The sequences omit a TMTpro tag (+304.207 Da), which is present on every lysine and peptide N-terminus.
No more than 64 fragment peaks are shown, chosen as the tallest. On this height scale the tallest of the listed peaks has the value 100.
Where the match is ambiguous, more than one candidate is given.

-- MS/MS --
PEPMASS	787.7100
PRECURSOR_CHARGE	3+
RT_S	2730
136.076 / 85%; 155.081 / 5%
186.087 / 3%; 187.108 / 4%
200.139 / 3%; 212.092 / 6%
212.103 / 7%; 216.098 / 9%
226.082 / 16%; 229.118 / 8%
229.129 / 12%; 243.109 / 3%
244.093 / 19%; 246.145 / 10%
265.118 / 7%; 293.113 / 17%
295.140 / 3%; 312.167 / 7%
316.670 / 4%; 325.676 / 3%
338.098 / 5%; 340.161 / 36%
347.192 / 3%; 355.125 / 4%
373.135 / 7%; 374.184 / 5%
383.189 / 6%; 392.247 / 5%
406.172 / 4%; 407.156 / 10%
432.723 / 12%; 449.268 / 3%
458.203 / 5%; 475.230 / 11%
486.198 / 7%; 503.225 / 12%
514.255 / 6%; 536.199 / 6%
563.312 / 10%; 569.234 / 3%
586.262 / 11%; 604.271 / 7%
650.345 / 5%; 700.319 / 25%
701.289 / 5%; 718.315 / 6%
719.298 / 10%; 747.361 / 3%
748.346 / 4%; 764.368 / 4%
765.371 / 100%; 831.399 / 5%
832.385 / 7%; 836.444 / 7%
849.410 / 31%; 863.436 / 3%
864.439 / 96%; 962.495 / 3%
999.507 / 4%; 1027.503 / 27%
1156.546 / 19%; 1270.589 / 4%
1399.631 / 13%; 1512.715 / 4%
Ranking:
1. SGNSDVYENEIPGGQYTNL - almost certain
Theoretical neutral mass: 2360.1093 Da | Mass error: -0.5 ppm | Backbone bonds with an ion: 13 of 18 | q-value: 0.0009 | Specificity: one end was not made by the enzyme | Residues the ladder does not order: P12-Y16, N18-L19
Annotated peaks: 136.076: immonium Y; 155.081: internal PG; 186.087: internal GQ; 212.103: internal PGG; 216.098: internal TN; 226.082: internal EN-H2O; 229.118: y2-NH3; 243.109: internal GGQ; 244.093: internal EN; 246.145: y2; 265.118: internal YT; 293.113: internal YE; 340.161: internal PGGQ; 347.192: y3; 355.125: internal ENE-H2O; 373.135: internal ENE; 392.247: b1; 406.172: internal GGQY; 407.156: internal YEN; 449.268: b2; 503.225: internal PGGQY; 536.199: internal YENE; 563.312: b3; 604.271: internal PGGQYT; 650.345: b4; 747.361: b5-H2O; 748.346: b5-NH3; 765.371: b5; 831.399: y8-H2O; 832.385: y8-NH3; 836.444: a6; 849.410: y8; 864.439: b6; 962.495: y9; 999.507: a7; 1027.503: b7; 1156.546: b8; 1270.589: b9; 1399.631: b10; 1512.715: b11

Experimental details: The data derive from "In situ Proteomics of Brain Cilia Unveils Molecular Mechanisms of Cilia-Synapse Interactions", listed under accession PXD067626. In terms of species, the sample is from Mus musculus. Sample conditions: extract: streptavidin-enriched biotinylated proteins; fraction: fraction 2. Proteolysis was carried out with trypsin. Fragmented using HCD.